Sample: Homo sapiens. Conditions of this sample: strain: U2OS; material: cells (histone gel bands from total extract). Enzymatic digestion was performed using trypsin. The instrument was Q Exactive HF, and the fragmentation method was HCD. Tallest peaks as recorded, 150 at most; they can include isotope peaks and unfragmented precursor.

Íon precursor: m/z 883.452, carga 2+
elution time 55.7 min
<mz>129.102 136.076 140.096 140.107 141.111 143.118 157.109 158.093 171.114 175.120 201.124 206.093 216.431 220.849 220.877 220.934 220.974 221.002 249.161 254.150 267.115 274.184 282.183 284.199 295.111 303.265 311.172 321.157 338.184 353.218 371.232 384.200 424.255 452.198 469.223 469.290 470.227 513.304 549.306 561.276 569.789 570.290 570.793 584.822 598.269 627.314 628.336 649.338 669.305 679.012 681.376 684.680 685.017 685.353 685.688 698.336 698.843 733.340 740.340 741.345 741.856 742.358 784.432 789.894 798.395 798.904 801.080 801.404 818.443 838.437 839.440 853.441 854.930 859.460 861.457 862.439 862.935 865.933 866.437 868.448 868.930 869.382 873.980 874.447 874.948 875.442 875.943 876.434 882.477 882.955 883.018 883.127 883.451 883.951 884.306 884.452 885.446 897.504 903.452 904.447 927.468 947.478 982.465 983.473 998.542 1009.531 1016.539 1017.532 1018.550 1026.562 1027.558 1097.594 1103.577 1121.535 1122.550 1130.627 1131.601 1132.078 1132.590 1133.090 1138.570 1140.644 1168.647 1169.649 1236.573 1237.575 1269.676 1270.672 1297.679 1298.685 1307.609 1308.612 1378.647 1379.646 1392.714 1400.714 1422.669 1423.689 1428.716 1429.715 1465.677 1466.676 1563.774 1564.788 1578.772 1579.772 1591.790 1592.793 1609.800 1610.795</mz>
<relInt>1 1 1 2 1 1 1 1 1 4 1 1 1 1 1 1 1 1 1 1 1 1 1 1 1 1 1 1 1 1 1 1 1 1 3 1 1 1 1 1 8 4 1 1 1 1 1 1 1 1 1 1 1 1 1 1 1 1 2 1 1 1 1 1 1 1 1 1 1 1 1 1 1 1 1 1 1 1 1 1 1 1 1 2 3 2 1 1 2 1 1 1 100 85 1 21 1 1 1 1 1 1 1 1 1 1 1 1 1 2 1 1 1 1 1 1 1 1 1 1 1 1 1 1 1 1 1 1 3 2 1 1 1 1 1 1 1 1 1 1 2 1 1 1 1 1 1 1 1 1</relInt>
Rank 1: GIISAADRLEAAEMYR, 99%
Molecular formula: C75H124N22O25S
Organism: Homo sapiens
Ion assignments:
| m/z | ion |
|---|---|
| 136.076 | imm Y |
| 143.118 | a2 |
| 157.109 | y1-H2O |
| 158.093 | y1-NH3 |
| 171.114 | b2 |
| 175.120 | y1 |
| 201.124 | internal IS |
| 267.115 | internal MY-CO |
| 284.199 | b3 |
| 295.111 | internal MY |
| 321.157 | y2-NH3 |
| 338.184 | y2 |
| 353.218 | b4-H2O |
| 371.232 | b4 |
| 384.200 | b8-NH3 2+ |
| 424.255 | b5-H2O |
| 452.198 | y3-NH3 |
| 469.223 | y3 |
| 470.227 | y3 isotope |
| 513.304 | b6 |
| 549.306 | b11 2+ |
| 561.276 | y9-NH3 2+ |
| 569.789 | y9 2+ |
| 570.290 | y9 2+ isotope |
| 570.793 | y9 2+ 2nd isotope |
| 584.822 | b12 2+ |
| 598.269 | y4 |
| 627.314 | y10 2+ |
| 628.336 | b7 |
| 649.338 | b13 2+ |
| 669.305 | y5 |
| 698.336 | y12 2+ |
| 698.843 | y12 2+ isotope |
| 733.340 | y13-NH3 2+ |
| 740.340 | y6 |
| 741.345 | y6 isotope |
| 741.856 | y13 2+ |
| 742.358 | y13 2+ isotope |
| 784.432 | b8 |
| 789.894 | y14-NH3 2+ |
| 798.395 | y14 2+ |
| 798.904 | y14 2+ isotope |
| 854.930 | y15 2+ |
| 869.382 | y7 |
| 874.447 | precursor-H2O 2+ |
| 874.948 | precursor-H2O 2+ isotope |
| 875.442 | precursor-H2O 2+ 2nd isotope |
| 875.943 | precursor-H2O 2+ 3rd isotope |
| 883.451 | precursor 2+ |
| 883.951 | precursor 2+ isotope |
| 884.452 | precursor 2+ 2nd isotope |
| 897.504 | b9 |
| 982.465 | y8 |
| 983.473 | y8 isotope |
| 1009.531 | b10-NH3 |
| 1026.562 | b10 |
| 1027.558 | b10 isotope |
| 1097.594 | b11 |
| 1121.535 | y9-NH3 |
| 1138.570 | y9 |
| 1140.644 | a12 |
| 1168.647 | b12 |
| 1169.649 | b12 isotope |
| 1236.573 | y10-NH3 |
| 1237.575 | y10-NH3 isotope |
| 1269.676 | a13 |
| 1270.672 | a13 isotope |
| 1297.679 | b13 |
| 1298.685 | b13 isotope |
| 1307.609 | y11-NH3 |
| 1308.612 | y11-NH3 isotope |
| 1378.647 | y12-NH3 |
| 1379.646 | y12-NH3 isotope |
| 1428.716 | b14 |
| 1429.715 | b14 isotope |
| 1465.677 | y13-NH3 |
| 1466.676 | y13-NH3 isotope |
| 1578.772 | y14-NH3 |
| 1579.772 | y14-NH3 isotope |
| 1591.790 | b15 |
| 1592.793 | b15 isotope |